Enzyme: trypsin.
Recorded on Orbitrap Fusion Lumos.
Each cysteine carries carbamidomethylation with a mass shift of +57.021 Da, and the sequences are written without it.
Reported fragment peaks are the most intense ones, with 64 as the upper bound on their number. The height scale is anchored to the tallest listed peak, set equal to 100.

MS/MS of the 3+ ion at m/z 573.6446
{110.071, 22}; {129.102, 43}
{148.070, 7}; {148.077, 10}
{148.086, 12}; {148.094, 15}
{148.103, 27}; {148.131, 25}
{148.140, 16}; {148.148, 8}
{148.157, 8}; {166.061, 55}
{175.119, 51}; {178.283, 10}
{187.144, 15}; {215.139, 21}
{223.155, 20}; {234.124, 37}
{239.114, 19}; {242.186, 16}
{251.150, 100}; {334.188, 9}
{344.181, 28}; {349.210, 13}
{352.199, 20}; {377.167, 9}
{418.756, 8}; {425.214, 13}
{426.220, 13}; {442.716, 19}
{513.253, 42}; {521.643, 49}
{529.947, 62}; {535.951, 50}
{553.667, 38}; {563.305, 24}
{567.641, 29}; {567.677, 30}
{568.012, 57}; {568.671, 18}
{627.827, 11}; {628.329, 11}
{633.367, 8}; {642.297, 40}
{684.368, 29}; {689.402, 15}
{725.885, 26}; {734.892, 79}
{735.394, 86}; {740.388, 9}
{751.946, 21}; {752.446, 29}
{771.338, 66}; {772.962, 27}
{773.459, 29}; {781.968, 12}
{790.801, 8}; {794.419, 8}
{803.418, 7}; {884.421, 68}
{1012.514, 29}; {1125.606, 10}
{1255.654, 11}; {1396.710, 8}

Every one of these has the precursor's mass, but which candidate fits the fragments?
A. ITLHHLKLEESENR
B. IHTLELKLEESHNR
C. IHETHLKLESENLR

B, peptide IHTLELKLEESHNR.

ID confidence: 99%
Assignments: y1 +R (175.119); y3 +HN (426.220); y4 +S (513.253); y5 +E (642.297); y6 +E (771.338); y7 +L (884.421); y7 2+ (442.716); y8 +K (1012.514); y9 +L (1125.606); y9 2+ (563.305); y10 2+ +E (627.827); y11 2+ +L (684.368); y12 2+ +T (734.892); y13 2+ +H (803.418); y13 3+ (535.951); b2 +IH (251.150); b3 +T (352.199); y6-H2O 2+ (377.167); y12-H2O 2+ (725.885); y13-H2O 2+ (794.419); b3-H2O (334.188); b6-H2O (689.402); a2 (223.155); parent-H2O 3+ (567.641); int(TL-CO) (187.144); int(TL) (215.139); int(HT) (239.114); int(LK) (242.186); int(TLE) (344.181); H immonium (110.071); y10 2+ 13C (628.329); y12 2+ 13C (735.394)